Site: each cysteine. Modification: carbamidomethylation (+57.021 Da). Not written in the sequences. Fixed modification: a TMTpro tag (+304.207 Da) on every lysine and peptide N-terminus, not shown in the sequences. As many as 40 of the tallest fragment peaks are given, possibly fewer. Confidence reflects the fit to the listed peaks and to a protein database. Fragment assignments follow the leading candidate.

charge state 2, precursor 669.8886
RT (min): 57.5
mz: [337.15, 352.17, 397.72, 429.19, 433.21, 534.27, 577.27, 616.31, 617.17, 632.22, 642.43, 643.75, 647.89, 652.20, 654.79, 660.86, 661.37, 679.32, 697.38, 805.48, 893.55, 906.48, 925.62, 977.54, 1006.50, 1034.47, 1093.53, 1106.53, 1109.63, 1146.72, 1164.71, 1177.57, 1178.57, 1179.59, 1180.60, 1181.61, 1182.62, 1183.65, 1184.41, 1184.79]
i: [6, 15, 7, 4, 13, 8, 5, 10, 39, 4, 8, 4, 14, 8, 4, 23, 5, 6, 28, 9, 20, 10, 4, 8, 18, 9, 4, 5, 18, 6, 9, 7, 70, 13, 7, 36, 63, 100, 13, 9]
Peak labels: 642.43: y(6), 805.48: y(7), 906.48: y(8), 977.54: y(9), 433.21: b(2), 534.27: b(3), 697.38: b(4), 893.55: b(6), 1006.50: b(7), 1093.53: b(8), 1164.71: b(9), 429.19: y(4)-NH3, 679.32: b(4)-H2O, 1146.72: b(9)-H2O, 660.86: precursor-H2O++
Top hit: GATYPVISAR
Match confidence: 0.99
Lower-ranked matches: none
Modifications: only the fixed ones
Theoretical neutral mass: 1337.7628 Da
Precursor mass error: -0.1 ppm
Matched intensity: 27%
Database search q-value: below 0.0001
Precursor neutral mass: 1337.763 Da

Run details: The material is from Streptomyces formicae. Experimental condition: material: whole-cell biomass; medium: SFM agar; time: 5 days growth. Proteins were digested with trypsin. Note that the data were acquired on Orbitrap Eclipse with CID fragmentation. Fragment tolerance: 0.5 m/z.